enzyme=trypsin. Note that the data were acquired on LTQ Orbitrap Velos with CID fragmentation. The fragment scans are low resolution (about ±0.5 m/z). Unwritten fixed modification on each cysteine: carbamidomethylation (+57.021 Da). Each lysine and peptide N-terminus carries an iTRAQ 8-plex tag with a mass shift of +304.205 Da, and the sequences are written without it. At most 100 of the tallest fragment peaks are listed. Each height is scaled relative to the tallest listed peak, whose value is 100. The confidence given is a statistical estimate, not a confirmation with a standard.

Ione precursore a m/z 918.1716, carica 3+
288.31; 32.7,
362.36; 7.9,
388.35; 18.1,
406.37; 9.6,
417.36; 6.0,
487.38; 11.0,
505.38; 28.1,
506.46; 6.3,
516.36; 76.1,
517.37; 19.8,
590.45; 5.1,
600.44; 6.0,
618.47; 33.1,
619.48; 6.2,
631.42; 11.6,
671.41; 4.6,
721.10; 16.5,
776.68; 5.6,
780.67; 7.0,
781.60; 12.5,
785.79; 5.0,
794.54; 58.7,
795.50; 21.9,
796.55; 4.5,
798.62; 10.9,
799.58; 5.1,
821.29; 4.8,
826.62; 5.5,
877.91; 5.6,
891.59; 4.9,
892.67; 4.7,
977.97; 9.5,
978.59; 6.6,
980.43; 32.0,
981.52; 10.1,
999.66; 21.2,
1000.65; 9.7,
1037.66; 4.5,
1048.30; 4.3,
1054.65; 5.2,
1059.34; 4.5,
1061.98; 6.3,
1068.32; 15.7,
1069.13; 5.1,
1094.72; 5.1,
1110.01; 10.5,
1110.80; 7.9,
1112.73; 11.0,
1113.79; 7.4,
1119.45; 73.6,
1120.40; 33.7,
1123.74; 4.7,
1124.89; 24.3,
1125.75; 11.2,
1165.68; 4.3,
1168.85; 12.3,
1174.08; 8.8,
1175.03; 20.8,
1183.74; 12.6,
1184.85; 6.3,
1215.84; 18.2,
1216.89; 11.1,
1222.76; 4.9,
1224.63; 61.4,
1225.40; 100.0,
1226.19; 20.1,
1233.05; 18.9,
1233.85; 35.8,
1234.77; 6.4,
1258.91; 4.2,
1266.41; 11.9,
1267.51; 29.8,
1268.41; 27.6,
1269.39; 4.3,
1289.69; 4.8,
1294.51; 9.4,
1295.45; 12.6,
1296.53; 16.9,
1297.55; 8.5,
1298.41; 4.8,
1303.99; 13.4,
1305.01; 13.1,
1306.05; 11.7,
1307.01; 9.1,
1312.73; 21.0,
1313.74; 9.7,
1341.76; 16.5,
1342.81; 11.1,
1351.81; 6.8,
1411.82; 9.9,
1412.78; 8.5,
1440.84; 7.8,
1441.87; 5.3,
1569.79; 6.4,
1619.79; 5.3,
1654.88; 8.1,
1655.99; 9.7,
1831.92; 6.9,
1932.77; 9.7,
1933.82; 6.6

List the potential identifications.
1. TVIYW[+31.9898]LAEVKDYDVEIR, high

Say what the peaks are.
| m/z | ion |
|---|---|
| 288.31 | y2 |
| 406.37 | b1 |
| 417.36 | y3 |
| 487.38 | b2-H2O |
| 505.38 | b2 |
| 506.46 | b2 isotope |
| 516.36 | y4 |
| 517.37 | y4 isotope |
| 590.45 | a3 |
| 600.44 | b3-H2O |
| 618.47 | b3 |
| 619.48 | b3 isotope |
| 631.42 | y5 |
| 671.41 | y8 2+ |
| 721.10 | y9 2+ |
| 781.60 | b4 |
| 794.54 | y6 |
| 795.50 | y6 isotope |
| 980.43 | b11 2+ |
| 999.66 | b5 |
| 1000.65 | b5 isotope |
| 1068.32 | y14 2+ |
| 1094.72 | b6-H2O |
| 1112.73 | b6 |
| 1113.79 | b6 isotope |
| 1119.45 | b13 2+ |
| 1124.89 | y15 2+ |
| 1168.85 | b14 2+ |
| 1174.08 | y16 2+ |
| 1183.74 | b7 |
| 1184.85 | b7 isotope |
| 1224.63 | b15-H2O 2+ or b15-NH3 2+ |
| 1233.05 | b15 2+ |
| 1289.69 | b16 2+ |
| 1312.73 | b8 |
| 1313.74 | b8 isotope |
| 1341.76 | y8 |
| 1342.81 | y8 isotope |
| 1411.82 | b9 |
| 1412.78 | b9 isotope |
| 1440.84 | y9 |
| 1441.87 | y9 isotope |
| 1569.79 | y10 |